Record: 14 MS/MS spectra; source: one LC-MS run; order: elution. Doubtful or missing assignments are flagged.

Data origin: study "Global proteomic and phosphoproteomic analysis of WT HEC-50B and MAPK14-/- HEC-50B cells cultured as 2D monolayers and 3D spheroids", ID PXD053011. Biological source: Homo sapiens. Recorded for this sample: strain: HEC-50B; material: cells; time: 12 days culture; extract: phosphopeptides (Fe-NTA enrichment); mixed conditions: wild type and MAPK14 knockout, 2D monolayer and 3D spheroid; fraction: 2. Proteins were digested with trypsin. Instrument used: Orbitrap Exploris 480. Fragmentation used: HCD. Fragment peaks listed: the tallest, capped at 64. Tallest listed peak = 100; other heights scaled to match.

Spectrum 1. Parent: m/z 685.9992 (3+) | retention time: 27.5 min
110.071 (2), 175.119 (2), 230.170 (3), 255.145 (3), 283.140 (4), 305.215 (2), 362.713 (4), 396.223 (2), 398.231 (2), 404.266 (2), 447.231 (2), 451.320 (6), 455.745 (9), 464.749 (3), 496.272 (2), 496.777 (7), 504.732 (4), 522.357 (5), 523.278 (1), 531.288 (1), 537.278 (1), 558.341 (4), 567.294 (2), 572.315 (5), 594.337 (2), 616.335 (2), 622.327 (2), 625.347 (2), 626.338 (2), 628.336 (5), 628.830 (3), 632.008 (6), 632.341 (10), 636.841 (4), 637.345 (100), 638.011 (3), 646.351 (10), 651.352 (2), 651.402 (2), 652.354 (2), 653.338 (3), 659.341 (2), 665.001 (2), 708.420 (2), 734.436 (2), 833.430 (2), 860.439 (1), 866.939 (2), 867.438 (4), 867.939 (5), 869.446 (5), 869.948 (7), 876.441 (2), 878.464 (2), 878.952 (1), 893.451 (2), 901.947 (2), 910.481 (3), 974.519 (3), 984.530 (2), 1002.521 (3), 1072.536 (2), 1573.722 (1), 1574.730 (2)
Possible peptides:
  (+304.21)-HRGS(+79.97)ADYSM(+15.99)EAK(+304.21): 0.90
Modifications: a TMTpro tag on the N-terminus, phosphorylation on S4, oxidation on M9 and a TMTpro tag on K12 | Matched intensity: 16% | Precursor neutral mass: 2054.976 Da
Peak assignments: 451.320 y1, 522.357 y2, 651.402 y3, 504.732 b6++, 734.436 y4-CH4SO, 984.530 y6-CH4SO, 362.713 b4-H3PO4++, 398.231 b5-H3PO4++, 910.481 b6-H3PO4, 455.745 b6-H3PO4++, 537.278 b7-H3PO4++, 653.338 parent-H3PO4+++, 110.071 Imm-H, 305.215 cleaved tag

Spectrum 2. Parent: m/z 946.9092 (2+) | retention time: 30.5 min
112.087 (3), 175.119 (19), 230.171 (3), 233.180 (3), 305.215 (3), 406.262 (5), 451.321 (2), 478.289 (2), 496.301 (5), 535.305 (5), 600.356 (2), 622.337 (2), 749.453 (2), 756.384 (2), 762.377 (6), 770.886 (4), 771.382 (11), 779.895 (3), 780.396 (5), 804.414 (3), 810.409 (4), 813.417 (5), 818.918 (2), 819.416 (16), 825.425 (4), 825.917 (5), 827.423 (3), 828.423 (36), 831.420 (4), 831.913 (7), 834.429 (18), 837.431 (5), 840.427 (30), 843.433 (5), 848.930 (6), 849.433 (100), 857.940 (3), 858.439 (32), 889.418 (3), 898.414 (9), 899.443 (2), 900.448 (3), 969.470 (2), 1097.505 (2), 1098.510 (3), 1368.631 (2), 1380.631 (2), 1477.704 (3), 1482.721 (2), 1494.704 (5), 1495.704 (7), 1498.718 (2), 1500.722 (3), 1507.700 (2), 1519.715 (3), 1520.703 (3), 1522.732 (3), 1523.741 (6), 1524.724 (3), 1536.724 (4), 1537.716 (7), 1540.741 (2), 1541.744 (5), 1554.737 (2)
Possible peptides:
  (+304.21)-TESGYGS(+79.97)ESS(+79.97)LRR: 0.50
  (+304.21)-TESGYGS(+79.97)ES(+79.97)SLRR: 0.35
These differ only in where the modification sits.
Precursor neutral mass: 1891.804 Da
Peak assignments (first sequence): 175.119 y1, 406.262 b1, 535.305 b2, 622.337 b3, 899.443 b6, 600.356 y5-H3PO4, 1097.505 b8-H3PO4, 112.087 Imm-R-NH3, 305.215 cleaved tag, 1098.510 b8-H3PO4 M+1

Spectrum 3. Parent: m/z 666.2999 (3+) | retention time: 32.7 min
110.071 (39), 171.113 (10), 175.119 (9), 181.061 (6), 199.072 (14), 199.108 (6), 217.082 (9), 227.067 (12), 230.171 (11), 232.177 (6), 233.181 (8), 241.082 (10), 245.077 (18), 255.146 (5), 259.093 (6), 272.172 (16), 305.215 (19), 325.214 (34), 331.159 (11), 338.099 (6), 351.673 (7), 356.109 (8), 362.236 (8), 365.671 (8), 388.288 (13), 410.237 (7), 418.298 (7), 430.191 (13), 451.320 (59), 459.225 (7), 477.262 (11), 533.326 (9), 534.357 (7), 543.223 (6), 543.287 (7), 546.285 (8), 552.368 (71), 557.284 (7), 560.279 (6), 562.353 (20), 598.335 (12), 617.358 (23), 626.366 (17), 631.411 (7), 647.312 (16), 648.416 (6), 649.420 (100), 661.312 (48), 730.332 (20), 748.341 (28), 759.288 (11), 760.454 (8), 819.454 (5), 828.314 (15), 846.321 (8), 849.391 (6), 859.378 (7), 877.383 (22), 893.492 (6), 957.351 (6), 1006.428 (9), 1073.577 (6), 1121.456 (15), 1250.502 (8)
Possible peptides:
  (+304.21)-GDS(+79.97)DSEEDEPTK(+304.21): 0.99
Modifications: a TMTpro tag on the N-terminus, phosphorylation on S3 and a TMTpro tag on K12 | Matched intensity: 62% | Precursor neutral mass: 1995.878 Da
Peak assignments: 451.320 y1, 552.368 y2, 649.420 y3, 325.214 y3++, 893.492 y5, 362.236 b1, 477.262 b2, 759.288 b4, 846.321 b5, 534.357 y2-H2O, 631.411 y3-H2O, 760.454 y4-H2O, 546.285 b3-H3PO4, 661.312 b4-H3PO4, 748.341 b5-H3PO4, 828.314 b5-H2O, 877.383 b6-H3PO4, 957.351 b6-H2O, 1006.428 b7-H3PO4, 1121.456 b8-H3PO4, 1250.502 b9-H3PO4, 171.113 internal PT-CO, 199.072 internal SE-H2O, 199.108 internal PT, 217.082 internal SE, 227.067 internal ED-H2O, 241.082 internal EE-H2O, 245.077 internal ED, 259.093 internal EE, 305.215 cleaved tag

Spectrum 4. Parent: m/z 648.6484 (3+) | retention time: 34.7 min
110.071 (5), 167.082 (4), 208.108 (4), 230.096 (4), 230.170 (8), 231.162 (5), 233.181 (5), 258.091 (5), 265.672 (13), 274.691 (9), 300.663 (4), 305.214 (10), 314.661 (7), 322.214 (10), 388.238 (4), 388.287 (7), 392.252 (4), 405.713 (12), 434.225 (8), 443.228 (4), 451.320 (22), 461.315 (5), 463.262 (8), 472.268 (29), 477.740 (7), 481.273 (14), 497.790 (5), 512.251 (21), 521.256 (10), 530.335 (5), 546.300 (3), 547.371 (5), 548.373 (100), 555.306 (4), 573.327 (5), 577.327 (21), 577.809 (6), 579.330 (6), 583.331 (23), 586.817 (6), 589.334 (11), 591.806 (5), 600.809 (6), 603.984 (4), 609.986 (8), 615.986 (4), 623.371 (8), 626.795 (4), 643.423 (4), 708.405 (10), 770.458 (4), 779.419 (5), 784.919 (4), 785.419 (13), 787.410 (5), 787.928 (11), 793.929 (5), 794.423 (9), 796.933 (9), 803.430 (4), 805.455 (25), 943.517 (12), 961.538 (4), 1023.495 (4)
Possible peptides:
  (+304.21)-RS(+79.97)LS(+79.97)GSSPC(+57.02)PK(+304.21): 0.98
Modifications: a TMTpro tag on the N-terminus, phosphorylation on S2, phosphorylation on S4, carbamidomethylation on C9 and a TMTpro tag on K11 | Matched intensity: 45% | Precursor neutral mass: 1942.923 Da
Peak assignments: 451.320 y1, 548.373 y2, 274.691 y2++, 708.405 y3, 805.455 y4, 461.315 b1, 231.162 b1++, 314.661 b2++, 530.335 b2-H3PO4, 265.672 b2-H3PO4++, 643.423 b3-H3PO4, 322.214 b3-H3PO4++, 405.713 b4-H3PO4++, 434.225 b5-H3PO4++, 477.740 b6-H3PO4++, 521.256 b7-H3PO4++, 615.986 parent-H3PO4+++, 230.096 internal PC(+57.02)-CO, 258.091 internal PC(+57.02), 305.214 cleaved tag

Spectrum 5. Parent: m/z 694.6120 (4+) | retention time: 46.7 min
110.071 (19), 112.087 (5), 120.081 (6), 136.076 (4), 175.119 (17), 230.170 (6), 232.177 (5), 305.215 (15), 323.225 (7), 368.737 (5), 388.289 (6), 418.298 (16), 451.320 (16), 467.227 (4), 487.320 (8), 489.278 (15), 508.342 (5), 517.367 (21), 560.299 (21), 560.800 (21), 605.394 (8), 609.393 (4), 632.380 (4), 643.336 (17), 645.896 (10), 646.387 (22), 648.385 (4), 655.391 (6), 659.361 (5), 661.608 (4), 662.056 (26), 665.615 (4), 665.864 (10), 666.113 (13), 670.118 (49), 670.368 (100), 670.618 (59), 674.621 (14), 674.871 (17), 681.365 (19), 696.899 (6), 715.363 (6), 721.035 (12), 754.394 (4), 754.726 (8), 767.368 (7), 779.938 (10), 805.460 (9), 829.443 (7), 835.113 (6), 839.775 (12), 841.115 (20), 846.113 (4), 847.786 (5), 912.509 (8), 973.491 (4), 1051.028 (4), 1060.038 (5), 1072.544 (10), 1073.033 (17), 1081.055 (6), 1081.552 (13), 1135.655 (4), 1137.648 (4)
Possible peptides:
  (+304.21)-LVPTGPTHREPS(+79.97)PVRYDNLSR: 0.90
Modifications: a TMTpro tag on the N-terminus and phosphorylation on S12 | Matched intensity: 53% | Precursor neutral mass: 2774.419 Da
Peak assignments: 175.119 y1, 489.278 y4, 767.368 y6, 560.299 y9++, 418.298 b1, 517.367 b2, 632.380 b9++, 696.899 b10++, 643.336 y11-H3PO4++, 1081.055 y19-H3PO4++, 779.938 b12-H3PO4++, 670.118 parent-H3PO4++++, 110.071 Imm-H, 112.087 Imm-R-NH3, 136.076 Imm-Y, 305.215 cleaved tag, 560.800 y9++ M+1, 670.368 parent-H3PO4++++ M+1, 670.618 parent-H3PO4++++ M+2, 1081.552 y19-H3PO4++ M+1

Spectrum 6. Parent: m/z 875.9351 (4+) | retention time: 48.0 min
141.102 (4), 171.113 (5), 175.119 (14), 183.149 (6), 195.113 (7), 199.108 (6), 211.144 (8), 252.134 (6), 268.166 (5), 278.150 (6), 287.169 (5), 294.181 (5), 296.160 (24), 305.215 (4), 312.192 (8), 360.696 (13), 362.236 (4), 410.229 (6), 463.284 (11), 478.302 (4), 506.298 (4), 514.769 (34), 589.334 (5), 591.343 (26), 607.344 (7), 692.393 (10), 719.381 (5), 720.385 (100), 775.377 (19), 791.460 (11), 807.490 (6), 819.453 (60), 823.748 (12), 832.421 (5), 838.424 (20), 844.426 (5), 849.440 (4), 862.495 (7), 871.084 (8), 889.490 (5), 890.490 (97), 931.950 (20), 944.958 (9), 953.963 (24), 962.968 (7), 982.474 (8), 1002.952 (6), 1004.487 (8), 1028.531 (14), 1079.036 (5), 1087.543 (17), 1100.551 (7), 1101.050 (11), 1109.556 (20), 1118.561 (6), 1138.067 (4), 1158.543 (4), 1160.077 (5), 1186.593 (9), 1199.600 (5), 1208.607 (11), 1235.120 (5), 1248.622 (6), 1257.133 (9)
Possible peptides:
  (+304.21)-GTQEVAPPTPLTPTSHTANTS(+79.97)PRPVSGMER: 0.65
  (+304.21)-GTQEVAPPTPLTPTS(+79.97)HTANTSPRPVSGMER: 0.10
  (+304.21)-GTQEVAPPTPLTPT(+79.97)SHTANTSPRPVSGMER: 0.05
These differ only in where the modification sits.
Precursor neutral mass: 3499.711 Da
Peak assignments (first sequence): 175.119 y1, 775.377 y7, 1028.531 y9, 514.769 y9++, 1002.952 y18++, 1158.543 y21++, 871.084 y24+++, 362.236 b1, 463.284 b2, 591.343 b3, 720.385 b4, 819.453 b5, 890.490 b6, 953.963 y18-H3PO4++, 1004.487 y19-H3PO4++, 1160.077 y22-H3PO4++, 1208.607 y23-H3PO4++, 1257.133 y24-H3PO4++, 692.393 a4, 791.460 a5, 862.495 a6, 171.113 internal VA, 183.149 internal PL-CO, 195.113 internal PP, 199.108 internal PT, 211.144 internal PL, 268.166 internal VAP, 278.150 internal PPT-H2O, 294.181 internal TPL-H2O, 296.160 internal PPT, 312.192 internal TPL, 506.298 internal PPTPL, 607.344 internal PPTPLT, 305.215 cleaved tag

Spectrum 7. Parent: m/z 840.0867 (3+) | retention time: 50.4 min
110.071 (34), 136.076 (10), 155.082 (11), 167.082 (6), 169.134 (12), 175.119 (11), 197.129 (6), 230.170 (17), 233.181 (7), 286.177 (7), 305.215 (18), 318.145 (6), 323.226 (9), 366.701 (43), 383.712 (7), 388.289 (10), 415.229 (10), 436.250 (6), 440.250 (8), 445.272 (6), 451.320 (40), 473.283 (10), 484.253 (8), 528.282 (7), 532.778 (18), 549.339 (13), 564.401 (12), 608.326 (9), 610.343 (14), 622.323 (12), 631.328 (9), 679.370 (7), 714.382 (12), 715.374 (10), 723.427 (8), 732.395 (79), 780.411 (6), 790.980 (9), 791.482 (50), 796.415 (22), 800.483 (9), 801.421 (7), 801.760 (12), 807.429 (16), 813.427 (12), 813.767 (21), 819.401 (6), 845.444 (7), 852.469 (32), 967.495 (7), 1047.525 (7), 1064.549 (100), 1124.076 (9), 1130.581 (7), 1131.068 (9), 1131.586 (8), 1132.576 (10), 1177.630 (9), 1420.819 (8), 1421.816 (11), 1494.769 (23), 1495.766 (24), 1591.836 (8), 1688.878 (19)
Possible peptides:
  (+304.21)-DRSS(+79.97)PPPGYIPDELHQVAR: 0.95
Modifications: a TMTpro tag on the N-terminus and phosphorylation on S4 | Matched intensity: 58% | Precursor neutral mass: 2517.238 Da
Peak assignments: 175.119 y1, 473.283 y4, 610.343 y5, 723.427 y6, 852.469 y7, 967.495 y8, 484.253 y8++, 1064.549 y9, 532.778 y9++, 1177.630 y10, 1494.769 y13, 1591.836 y14, 796.415 y14++, 1688.878 y15, 1047.525 y9-NH3, 732.395 b4-H3PO4, 366.701 b4-H3PO4++, 415.229 b5-H3PO4++, 622.323 b9-H3PO4++, 807.429 parent-H3PO4+++, 155.082 internal PG, 318.145 internal PGY, 528.282 internal PPGYI, 110.071 Imm-H, 136.076 Imm-Y, 305.215 cleaved tag, 1495.766 y13 M+1

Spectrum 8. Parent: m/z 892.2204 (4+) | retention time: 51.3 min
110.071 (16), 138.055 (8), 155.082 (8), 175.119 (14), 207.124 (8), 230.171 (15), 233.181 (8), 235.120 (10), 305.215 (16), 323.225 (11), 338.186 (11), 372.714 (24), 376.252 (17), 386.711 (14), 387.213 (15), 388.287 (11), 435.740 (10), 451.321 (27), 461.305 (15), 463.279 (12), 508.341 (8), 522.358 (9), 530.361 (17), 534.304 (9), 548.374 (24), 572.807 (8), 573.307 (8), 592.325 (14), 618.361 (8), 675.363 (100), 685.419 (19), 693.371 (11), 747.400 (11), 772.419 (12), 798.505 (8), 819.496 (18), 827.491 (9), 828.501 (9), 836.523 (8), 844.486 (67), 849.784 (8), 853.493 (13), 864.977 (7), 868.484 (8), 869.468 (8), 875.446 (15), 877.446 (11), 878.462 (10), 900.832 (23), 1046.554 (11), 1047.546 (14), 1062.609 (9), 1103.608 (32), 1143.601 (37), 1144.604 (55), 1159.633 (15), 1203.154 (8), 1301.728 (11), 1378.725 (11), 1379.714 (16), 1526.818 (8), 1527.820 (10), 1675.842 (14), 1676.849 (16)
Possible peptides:
  (+304.21)-ASET(+79.97)PPPVAQPK(+304.21)PEAPHPGLETTLQER: 0.90
Modifications: a TMTpro tag on the N-terminus, phosphorylation on T4 and a TMTpro tag on K12 | Matched intensity: 28% | Precursor neutral mass: 3564.852 Da
Peak assignments: 175.119 y1, 747.400 y6, 1046.554 y9, 1143.601 y10, 376.252 b1, 463.279 b2, 592.325 b3, 675.363 b4-H3PO4, 772.419 b5-H3PO4, 869.468 b6-H3PO4, 827.491 internal PK(+304.21)PEA, 110.071 Imm-H, 305.215 cleaved tag, 828.501 internal PK(+304.21)PEA M+1

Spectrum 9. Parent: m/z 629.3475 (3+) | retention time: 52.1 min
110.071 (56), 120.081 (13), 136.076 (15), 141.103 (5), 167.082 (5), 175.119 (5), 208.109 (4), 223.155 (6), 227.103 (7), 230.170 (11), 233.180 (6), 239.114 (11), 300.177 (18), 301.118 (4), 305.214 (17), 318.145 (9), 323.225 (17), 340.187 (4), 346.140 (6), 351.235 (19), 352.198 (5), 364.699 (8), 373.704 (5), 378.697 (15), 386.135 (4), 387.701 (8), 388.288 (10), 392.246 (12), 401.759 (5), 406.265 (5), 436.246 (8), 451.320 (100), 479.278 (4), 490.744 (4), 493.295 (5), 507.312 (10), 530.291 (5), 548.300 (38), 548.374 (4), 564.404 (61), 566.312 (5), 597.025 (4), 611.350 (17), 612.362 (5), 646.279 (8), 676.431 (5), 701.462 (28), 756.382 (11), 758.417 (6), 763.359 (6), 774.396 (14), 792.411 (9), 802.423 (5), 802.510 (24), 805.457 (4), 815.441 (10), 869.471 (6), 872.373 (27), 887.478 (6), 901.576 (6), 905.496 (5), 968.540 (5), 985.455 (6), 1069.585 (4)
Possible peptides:
  (+304.21)-SSS(+79.97)PELVTHLK(+304.21): 0.98
Modifications: a TMTpro tag on the N-terminus, phosphorylation on S3 and a TMTpro tag on K11 | Matched intensity: 59% | Precursor neutral mass: 1885.021 Da
Peak assignments: 451.320 y1, 564.404 y2, 701.462 y3, 351.235 y3++, 802.510 y4, 401.759 y4++, 901.576 y5, 392.246 b1, 479.278 b2, 646.279 b3, 872.373 b5, 985.455 b6, 548.300 b3-H3PO4, 774.396 b5-H3PO4, 887.478 b6-H3PO4, 227.103 internal PE, 239.114 internal TH, 340.187 internal PEL, 352.198 internal THL, 110.071 Imm-H, 305.214 cleaved tag

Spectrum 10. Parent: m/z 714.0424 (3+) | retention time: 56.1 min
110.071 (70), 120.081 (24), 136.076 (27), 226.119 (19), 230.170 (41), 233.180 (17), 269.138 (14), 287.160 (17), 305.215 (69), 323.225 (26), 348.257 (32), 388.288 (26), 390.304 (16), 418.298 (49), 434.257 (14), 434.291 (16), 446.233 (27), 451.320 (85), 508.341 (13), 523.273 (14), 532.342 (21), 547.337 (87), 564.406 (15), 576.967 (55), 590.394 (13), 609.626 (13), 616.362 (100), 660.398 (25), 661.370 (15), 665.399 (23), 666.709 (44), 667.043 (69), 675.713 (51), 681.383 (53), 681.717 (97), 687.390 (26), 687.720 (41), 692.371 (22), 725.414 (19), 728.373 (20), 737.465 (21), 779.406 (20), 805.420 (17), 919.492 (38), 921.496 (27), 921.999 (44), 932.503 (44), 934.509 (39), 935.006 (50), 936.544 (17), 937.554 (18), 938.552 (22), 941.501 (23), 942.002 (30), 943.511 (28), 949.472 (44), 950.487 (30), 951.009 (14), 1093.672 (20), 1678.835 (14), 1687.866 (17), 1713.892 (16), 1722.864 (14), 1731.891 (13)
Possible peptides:
  (+304.21)-LNC(+57.02)STS(+79.97)PEIFRK(+304.21): 0.85
  (+304.21)-LNC(+57.02)ST(+79.97)SPEIFRK(+304.21): 0.10
These differ only in where the modification sits.
Modifications: a TMTpro tag on the N-terminus, carbamidomethylation on C3, phosphorylation on S6 and a TMTpro tag on K12 | Matched intensity: 32% | Precursor neutral mass: 2139.105 Da
Peak assignments (first sequence): 451.320 y1, 434.291 y4++, 1093.672 y6, 547.337 y6++, 418.298 b1, 532.342 b2, 692.371 b3, 779.406 b4, 590.394 y2-NH3, 737.465 y3-NH3, 949.472 b6-H3PO4, 390.304 a1, 681.383 parent-H3PO4+++, 120.081 Imm-F, 305.215 cleaved tag, 681.717 parent-H3PO4+++ M+1

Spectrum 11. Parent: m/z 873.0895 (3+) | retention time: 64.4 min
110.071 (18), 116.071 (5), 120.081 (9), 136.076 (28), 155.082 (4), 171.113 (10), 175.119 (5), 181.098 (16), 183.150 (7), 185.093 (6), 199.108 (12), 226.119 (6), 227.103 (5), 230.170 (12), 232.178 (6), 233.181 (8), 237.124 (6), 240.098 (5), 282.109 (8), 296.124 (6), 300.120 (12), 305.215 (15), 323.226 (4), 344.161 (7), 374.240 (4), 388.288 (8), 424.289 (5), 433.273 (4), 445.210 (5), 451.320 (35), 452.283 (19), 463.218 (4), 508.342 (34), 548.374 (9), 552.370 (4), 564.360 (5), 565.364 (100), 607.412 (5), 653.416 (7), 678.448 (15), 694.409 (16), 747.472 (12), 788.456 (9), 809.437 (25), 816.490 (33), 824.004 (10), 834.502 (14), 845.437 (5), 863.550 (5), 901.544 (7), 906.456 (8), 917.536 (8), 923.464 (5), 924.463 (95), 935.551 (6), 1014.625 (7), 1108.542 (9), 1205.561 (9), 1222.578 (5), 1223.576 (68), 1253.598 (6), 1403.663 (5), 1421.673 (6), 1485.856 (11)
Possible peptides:
  (+304.21)-FLEDDPSDPTYTSS(+79.97)LGGK(+304.21): 0.95
Modifications: a TMTpro tag on the N-terminus, phosphorylation on S14 and a TMTpro tag on K18 | Matched intensity: 70% | Precursor neutral mass: 2616.247 Da
Peak assignments: 451.320 y1, 508.342 y2, 678.448 y4, 452.283 b1, 565.364 b2, 694.409 b3, 809.437 b4, 924.463 b5, 1108.542 b7, 1223.576 b8, 1421.673 b10, 747.472 y5-H3PO4, 374.240 y5-H3PO4++, 834.502 y6-H3PO4, 935.551 y7-H3PO4, 906.456 b5-H2O, 1205.561 b8-H2O, 1403.663 b10-H2O, 424.289 a1, 171.113 internal LG, 181.098 internal PT-H2O, 185.093 internal PS, 199.108 internal PT, 282.109 internal DPS-H2O, 300.120 internal DPS, 463.218 internal PTYT, 120.081 Imm-F, 136.076 Imm-Y, 305.215 cleaved tag

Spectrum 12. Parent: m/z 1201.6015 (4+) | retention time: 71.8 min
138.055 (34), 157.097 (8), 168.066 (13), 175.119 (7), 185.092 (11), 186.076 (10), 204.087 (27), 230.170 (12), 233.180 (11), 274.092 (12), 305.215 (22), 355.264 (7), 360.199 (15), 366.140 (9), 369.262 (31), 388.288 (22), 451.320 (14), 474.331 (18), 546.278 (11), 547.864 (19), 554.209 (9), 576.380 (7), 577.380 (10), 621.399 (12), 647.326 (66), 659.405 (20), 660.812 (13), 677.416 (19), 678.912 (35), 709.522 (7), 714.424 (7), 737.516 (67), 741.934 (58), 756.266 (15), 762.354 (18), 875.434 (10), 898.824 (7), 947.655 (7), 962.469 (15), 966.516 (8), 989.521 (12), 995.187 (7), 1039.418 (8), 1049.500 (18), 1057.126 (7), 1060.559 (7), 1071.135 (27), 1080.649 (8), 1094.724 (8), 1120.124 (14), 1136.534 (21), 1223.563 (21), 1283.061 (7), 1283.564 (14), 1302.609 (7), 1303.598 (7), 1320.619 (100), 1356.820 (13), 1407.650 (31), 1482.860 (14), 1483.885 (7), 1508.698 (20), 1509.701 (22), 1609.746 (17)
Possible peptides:
  (+304.21)-K(+304.21)PLFFDGS(+79.97)PEK(+304.21)PPEDDSDSLTTSPSSSSLDTWGAGR: 0.90
Modifications: a TMTpro tag on the N-terminus, a TMTpro tag on K1, phosphorylation on S8 and a TMTpro tag on K11 | Matched intensity: 74% | Precursor neutral mass: 4802.377 Da
Peak assignments: 175.119 y1, 360.199 y4, 546.278 y5, 647.326 y6, 762.354 y7, 875.434 y8, 962.469 y9, 1049.500 y10, 1136.534 y11, 1223.563 y12, 1320.619 y13, 660.812 y13++, 1407.650 y14, 1508.698 y15, 1609.746 y16, 1283.061 y25++, 737.516 b1, 369.262 b1++, 947.655 b3, 474.331 b3++, 1094.724 b4, 547.864 b4++, 621.399 b5++, 1356.820 b6, 678.912 b6++, 1120.124 b11++, 1302.609 y13-H2O, 1303.598 y13-NH3, 1482.860 b8-H3PO4, 741.934 b8-H3PO4++, 1071.135 b11-H3PO4++, 709.522 a1, 157.097 internal SP-CO, 185.092 internal SP, 554.209 internal PPEDD, 659.405 internal PEK(+304.21), 305.215 cleaved tag, 1283.564 y25++ M+1, 1509.701 y15 M+1

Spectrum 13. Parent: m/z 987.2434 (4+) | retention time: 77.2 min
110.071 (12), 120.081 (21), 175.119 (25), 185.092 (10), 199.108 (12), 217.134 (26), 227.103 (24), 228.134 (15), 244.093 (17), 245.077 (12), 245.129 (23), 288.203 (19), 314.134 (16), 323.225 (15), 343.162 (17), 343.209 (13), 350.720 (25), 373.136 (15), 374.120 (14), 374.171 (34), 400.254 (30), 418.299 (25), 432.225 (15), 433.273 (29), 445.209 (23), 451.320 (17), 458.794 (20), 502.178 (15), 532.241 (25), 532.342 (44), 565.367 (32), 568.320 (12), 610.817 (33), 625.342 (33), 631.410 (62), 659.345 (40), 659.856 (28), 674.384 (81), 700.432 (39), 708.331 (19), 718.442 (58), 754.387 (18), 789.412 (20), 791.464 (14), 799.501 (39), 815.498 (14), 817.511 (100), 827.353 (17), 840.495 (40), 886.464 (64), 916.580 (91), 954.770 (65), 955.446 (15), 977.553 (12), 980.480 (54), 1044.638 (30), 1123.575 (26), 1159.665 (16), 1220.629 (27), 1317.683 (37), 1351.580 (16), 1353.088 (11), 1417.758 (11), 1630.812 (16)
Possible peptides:
  (+304.21)-QVVSVVQDEEVGLPFEASPESPPPAS(+79.97)PDGVTEIR: 0.99
Modifications: a TMTpro tag on the N-terminus and phosphorylation on S26 | Matched intensity: 69% | Precursor neutral mass: 3944.944 Da
Peak assignments: 175.119 y1, 288.203 y2, 674.384 y6, 789.412 y7, 886.464 y8, 708.331 y13++, 433.273 b1, 532.342 b2, 631.410 b3, 718.442 b4, 817.511 b5, 916.580 b6, 1044.638 b7, 1159.665 b8, 1417.758 b10, 1123.575 y11-H3PO4, 1220.629 y12-H3PO4, 610.817 y12-H3PO4++, 1317.683 y13-H3PO4, 659.345 y13-H3PO4++, 1630.812 y16-H3PO4, 700.432 b4-H2O, 799.501 b5-H2O, 185.092 internal SP, 199.108 internal PE-CO, 217.134 internal PF-CO, 227.103 internal PE, 228.134 internal VQ, 244.093 internal QD, 245.077 internal DE, 245.129 internal PF, 314.134 internal SPE, 343.162 internal VQD, 373.136 internal QDE, 374.120 internal DEE, 374.171 internal PFE, 445.209 internal PFEA, 502.178 internal QDEE, 532.241 internal PFEAS, 120.081 Imm-F

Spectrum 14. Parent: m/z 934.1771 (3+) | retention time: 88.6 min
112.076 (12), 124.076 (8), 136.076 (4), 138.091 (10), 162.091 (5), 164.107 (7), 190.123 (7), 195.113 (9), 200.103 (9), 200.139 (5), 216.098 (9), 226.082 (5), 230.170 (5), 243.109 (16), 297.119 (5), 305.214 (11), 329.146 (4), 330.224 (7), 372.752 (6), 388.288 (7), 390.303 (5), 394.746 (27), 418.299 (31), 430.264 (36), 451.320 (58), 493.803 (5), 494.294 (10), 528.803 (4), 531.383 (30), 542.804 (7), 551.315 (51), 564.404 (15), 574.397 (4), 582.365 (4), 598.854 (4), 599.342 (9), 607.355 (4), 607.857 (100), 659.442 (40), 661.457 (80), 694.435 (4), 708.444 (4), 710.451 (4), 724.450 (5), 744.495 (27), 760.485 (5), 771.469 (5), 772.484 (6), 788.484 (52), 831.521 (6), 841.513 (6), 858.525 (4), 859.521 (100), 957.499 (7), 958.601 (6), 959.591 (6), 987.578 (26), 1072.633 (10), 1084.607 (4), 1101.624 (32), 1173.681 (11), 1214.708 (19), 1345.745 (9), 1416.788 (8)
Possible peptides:
  (+304.21)-ILQEAQNLMALTNVDT(+79.97)PLK(+304.21): 0.99
Modifications: a TMTpro tag on the N-terminus, phosphorylation on T16 and a TMTpro tag on K19 | Matched intensity: 65% | Precursor neutral mass: 2799.509 Da
Peak assignments: 451.320 y1, 564.404 y2, 661.457 y3, 957.499 y5, 418.299 b1, 531.383 b2, 659.442 b3, 788.484 b4, 859.521 b5, 987.578 b6, 1101.624 b7, 1214.708 b8, 1345.745 b9, 1416.788 b10, 744.495 y4-H3PO4, 372.752 y4-H3PO4++, 430.264 y5-H3PO4++, 1072.633 y7-H3PO4, 1173.681 y8-H3PO4, 841.513 b5-H2O, 390.303 a1, 760.485 a4, 831.521 a5, 959.591 a6, 200.103 internal AQ, 216.098 internal TN, 243.109 internal QN, 329.146 internal QEA, 305.214 cleaved tag